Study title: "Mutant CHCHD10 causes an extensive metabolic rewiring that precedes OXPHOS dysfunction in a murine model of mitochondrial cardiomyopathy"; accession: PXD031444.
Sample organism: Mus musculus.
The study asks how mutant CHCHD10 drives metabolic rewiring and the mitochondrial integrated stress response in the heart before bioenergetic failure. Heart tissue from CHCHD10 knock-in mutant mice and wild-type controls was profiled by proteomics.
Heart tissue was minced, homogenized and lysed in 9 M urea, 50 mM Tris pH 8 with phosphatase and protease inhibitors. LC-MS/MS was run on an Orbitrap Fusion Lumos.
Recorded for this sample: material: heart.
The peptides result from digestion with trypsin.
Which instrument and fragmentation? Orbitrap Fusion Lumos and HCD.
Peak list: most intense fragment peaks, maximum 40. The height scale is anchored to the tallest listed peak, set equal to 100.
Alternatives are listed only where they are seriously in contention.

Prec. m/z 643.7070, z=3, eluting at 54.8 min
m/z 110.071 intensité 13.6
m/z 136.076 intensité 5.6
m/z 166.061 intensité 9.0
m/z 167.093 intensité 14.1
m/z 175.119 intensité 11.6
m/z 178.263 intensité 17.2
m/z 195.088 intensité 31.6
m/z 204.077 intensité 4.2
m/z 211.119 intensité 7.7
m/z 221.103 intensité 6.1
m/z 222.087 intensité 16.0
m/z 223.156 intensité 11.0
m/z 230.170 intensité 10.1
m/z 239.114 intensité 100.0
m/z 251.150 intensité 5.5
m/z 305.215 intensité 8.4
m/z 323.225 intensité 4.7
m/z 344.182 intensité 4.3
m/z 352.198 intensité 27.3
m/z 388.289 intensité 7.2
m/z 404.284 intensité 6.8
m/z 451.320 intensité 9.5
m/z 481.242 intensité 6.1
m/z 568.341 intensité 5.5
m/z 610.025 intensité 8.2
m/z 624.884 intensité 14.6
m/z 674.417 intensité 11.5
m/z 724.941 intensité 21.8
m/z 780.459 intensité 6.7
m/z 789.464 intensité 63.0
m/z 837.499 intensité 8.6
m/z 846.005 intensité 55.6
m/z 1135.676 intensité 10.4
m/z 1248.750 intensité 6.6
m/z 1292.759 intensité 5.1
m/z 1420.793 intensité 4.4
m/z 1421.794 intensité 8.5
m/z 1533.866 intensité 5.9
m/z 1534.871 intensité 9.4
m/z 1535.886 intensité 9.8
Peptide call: THIETVINALK(+304.21)TER
Confidence in the match: high
Other possibilities: none found
PTMs: a TMTpro tag on K11
Formula: C78[13C]7H146N22[15N]2O26
Calculated monoisotopic mass: 1928.1016 Da
Precursor mass error: -1.2 ppm
Matched intensity: 68%
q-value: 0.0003
Taxon: Mus musculus
Measured neutral mass: 1928.099 Da
Matched peaks: 110.071 (immonium H) | 175.119 (y1) | 211.119 (a2) | 221.103 (b2-H2O) | 223.156 (internal HI-CO) | 239.114 (b2) | 251.150 (internal HI) | 305.215 (whole tag) | 344.182 (internal IET) | 352.198 (b3) | 481.242 (b4) | 568.341 (y7^2) | 610.025 (y13^3) | 624.884 (y8^2) | 674.417 (y9^2) | 724.941 (y10^2) | 780.459 (y11-H2O^2) | 789.464 (y11^2) | 846.005 (y12^2) | 1135.676 (y7) | 1248.750 (y8)